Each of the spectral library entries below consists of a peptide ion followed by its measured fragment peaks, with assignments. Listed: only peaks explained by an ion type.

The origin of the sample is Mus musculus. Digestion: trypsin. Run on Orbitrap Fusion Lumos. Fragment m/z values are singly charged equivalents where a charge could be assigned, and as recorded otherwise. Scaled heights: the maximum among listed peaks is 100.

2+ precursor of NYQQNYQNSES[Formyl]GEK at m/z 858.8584
1439.625	18 y12
1422.584	34 y12-17
1421.602	33 y12-18
1311.556	56 y11
1294.533	57 y11-17
1293.548	18 y11-18
1183.498	97 y10
1166.469	18 y10-17
1069.453	71 y9
906.388	52 y8
889.358	37 y8-17
888.378	12 y8-18
778.327	78 y7
761.303	9 y7-17
664.284	44 y6
631.250	9 b5-17
577.252	22 y5
534.235	11 b4
517.208	18 b4-17
516.224	7 b4-18
448.207	28 y4
406.175	51 b3
389.148	24 b3-17
388.163	10 b3-18
333.179	13 y3
292.131	14 internal-YQ
278.115	29 b2
257.126	13 internal-QQ
250.120	100 a2
243.110	8 internal-QN
147.113	15 y1
P(correct): 90%

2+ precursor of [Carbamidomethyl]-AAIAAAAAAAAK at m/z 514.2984
899.532	12 y11
828.495	61 y10
715.412	78 y9
644.374	40 y8
597.338	17 b7
573.337	23 y7
502.301	14 y6
431.263	12 y5
384.225	9 b4
360.226	13 y4
313.188	20 b3
289.188	13 y3
285.157	17 internal-AAAA
218.151	7 y2
214.119	9 internal-AAA
200.103	100 b2
185.129	5 internal-AI
172.108	100 a2
157.134	6 internal-AI-28
147.113	5 y1
129.102	7 y1-18
101.071	21 a1
P(correct): 85%

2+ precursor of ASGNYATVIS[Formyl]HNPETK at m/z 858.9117
1224.637	100 y11
1207.604	11 y11-17
1153.602	95 y10
1052.550	58 y9
953.481	88 y8
850.406	8 parent-17^2
840.397	52 y7
822.383	20 y7-18
751.385	25 y13^2
746.358	11 b8-18
725.371	12 y6
647.291	12 b7-18
588.305	42 y5
571.268	10 y5-17
564.254	9 b6
547.223	9 b6-17
546.233	8 b6-18
493.209	31 b5
480.223	12 internal-IS[Formyl]HN
476.186	16 b5-17
474.262	66 y4
456.249	10 y4-18
422.171	11 internal-SGNY
335.138	8 internal-GNY
330.143	28 b4
259.105	22 internal-SGN
248.163	33 y2
230.151	8 y2-18
159.077	14 b2
147.113	13 y1
P(correct): 90%

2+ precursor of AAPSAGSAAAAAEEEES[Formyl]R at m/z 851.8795
1560.677	62 y16
1463.621	31 y15
1376.594	37 y14
1305.554	100 y13
1248.534	41 y12
1161.502	52 y11
1090.465	86 y10
1019.428	73 y9
948.390	58 y8
877.356	37 y7
806.322	18 y6
771.844	7 y16-18^2
684.335	7 b9
677.273	7 y5
613.293	7 b8
548.233	6 y4
542.259	8 b7
524.248	7 b7-18
471.220	9 internal-PSAGSA
400.182	6 internal-PSAGS
327.168	8 b4
313.150	13 internal-PSAG
290.146	5 y2
256.129	13 internal-APS
238.118	22 internal-APS-18
185.091	11 internal-PS
175.119	6 y1
167.082	10 internal-PS-18
157.097	7 internal-PS-28
P(correct): 90%

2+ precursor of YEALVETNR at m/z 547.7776
931.485	20 y8
913.476	5 y8-18
802.442	100 y7
785.422	2 y7-17
784.440	2 y7-18
731.406	34 y6
618.322	54 y5
601.297	2 y5-17
519.254	33 y4
502.229	2 y4-17
501.244	2 y4-18
477.235	1 b4
449.241	3 a4
390.210	13 y3
373.185	3 y3-17
364.151	30 b3
314.172	2 internal-EAL
293.114	50 b2
289.164	2 y2
272.136	2 y2-17
265.119	50 a2
216.097	1 internal-TN
201.088	1 internal-EA
185.129	3 internal-AL
175.119	25 y1
158.093	5 y1-17
157.134	3 internal-AL-28
136.076	47 imm Y
P(correct): 99%

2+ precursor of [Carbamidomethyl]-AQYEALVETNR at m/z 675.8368
1222.607	6 y10
1205.582	13 y10-17
1094.550	100 y9
1077.522	3 y9-17
1076.536	2 y9-18
931.486	44 y8
913.475	5 y8-18
802.443	35 y7
731.407	21 y6
620.272	3 b5
618.323	19 y5
602.804	5 y10-18^2
549.231	3 b4
519.254	11 y4
420.189	6 b3
390.211	7 y3
373.185	2 y3-17
364.152	4 internal-YEA
293.114	3 internal-YE
289.160	2 y2
257.125	32 b2
229.129	4 a2
175.119	6 y1
136.076	4 imm Y
P(correct): 85%